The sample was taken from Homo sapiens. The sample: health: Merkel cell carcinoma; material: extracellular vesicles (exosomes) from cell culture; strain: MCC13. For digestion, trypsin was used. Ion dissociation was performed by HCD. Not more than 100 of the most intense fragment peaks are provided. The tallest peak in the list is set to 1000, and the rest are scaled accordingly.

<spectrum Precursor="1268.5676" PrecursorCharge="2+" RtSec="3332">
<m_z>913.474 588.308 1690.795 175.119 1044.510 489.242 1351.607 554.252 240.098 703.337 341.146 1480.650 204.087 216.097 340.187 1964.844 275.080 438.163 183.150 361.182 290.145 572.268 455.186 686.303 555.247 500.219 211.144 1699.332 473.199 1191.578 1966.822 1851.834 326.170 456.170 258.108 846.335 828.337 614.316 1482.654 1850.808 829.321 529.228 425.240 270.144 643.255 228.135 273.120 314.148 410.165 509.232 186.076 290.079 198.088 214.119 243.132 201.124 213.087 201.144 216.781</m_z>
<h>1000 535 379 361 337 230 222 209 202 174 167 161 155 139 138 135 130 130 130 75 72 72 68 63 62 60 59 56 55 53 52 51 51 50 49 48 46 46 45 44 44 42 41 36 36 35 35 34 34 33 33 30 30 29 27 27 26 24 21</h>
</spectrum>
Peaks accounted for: 175.119 -> y1, 290.145 -> y2, 361.182 -> y3, 489.242 -> y4, 588.308 -> y5, 703.337 -> y6, 913.474 -> y8, 1044.510 -> y9, 1191.578 -> y10, 1351.607 -> y11, 1480.650 -> y12, 1690.795 -> y14, 1850.808 -> y15, 1964.844 -> y16, 258.108 -> b2, 473.199 -> b4, 572.268 -> b5, 686.303 -> b6, 846.335 -> b7, 273.120 -> y2-NH3, 240.098 -> b2-H2O, 341.146 -> b3-H2O, 455.186 -> b4-H2O, 456.170 -> b4-NH3, 554.252 -> b5-H2O, 555.247 -> b5-NH3, 828.337 -> b7-H2O, 829.321 -> b7-NH3, 183.150 -> int(PI-CO), 198.088 -> int(NT-H2O), 211.144 -> int(PI), 214.119 -> int(NV), 216.097 -> int(NT), 228.135 -> int(VQ), 243.132 -> int(IE), 275.080 -> int(NC[+57.0215]), 290.079 -> int(EC[+57.0215]), 326.170 -> int(PLD), 340.187 -> int(PIE), 425.240 -> int(PLDV), 500.219 -> int(C[+57.0215]PIE)
Proposed sequence: [+42.0106]-TNTNVNC[+57.0215]PIEC[+57.0215]FMPLDVQADR
Confidence: near certain, 99%
Next best: -
Mods: acetylation on the N-terminus, carbamidomethylation on C7 and carbamidomethylation on C11
Formula: C105H166N30O37S3
Monoisotopic mass: 2535.1192 Da
Precursor mass error: +0.6 ppm
Matched intensity: 87%
Cleavages seen: 16 of 20
Source protein: Fibronectin (FN1, P02751)
Residues: 2452-2472
Species: Homo sapiens